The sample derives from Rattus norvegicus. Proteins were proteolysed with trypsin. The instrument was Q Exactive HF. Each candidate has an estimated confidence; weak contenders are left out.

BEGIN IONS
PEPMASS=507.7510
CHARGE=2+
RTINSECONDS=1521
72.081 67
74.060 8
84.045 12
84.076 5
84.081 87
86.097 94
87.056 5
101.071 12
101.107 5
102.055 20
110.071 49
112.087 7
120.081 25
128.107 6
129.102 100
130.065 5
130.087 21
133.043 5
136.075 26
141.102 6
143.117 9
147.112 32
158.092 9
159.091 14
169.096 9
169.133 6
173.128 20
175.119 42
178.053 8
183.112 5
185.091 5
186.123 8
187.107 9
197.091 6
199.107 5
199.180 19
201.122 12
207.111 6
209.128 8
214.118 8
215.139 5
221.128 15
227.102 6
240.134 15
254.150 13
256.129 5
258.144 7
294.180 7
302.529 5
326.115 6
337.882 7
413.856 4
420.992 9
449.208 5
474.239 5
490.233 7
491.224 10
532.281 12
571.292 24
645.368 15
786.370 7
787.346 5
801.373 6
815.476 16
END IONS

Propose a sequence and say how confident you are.
VNTEPC[Nethylmaleimide]VK 0.95

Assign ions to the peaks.
72.081 immonium V, 74.060 immonium T, 84.045 immonium E-H2O, 84.081 immonium K-NH3, 87.056 immonium N, 101.107 immonium K, 102.055 immonium E, 129.102 y(1)-H2O, 130.087 y(1)-NH3, 147.112 y(1), 186.123 a(2), 197.091 b(2)-NH3, 214.118 b(2), 449.208 y(7)-H2O^2, 474.239 y(3), 571.292 y(4), 801.373 y(6)

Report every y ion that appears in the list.
y1, y3, y4 and y6.

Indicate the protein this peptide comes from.
Titin (Ttn, A0A8I5ZUN3), residues 28628 to 28635.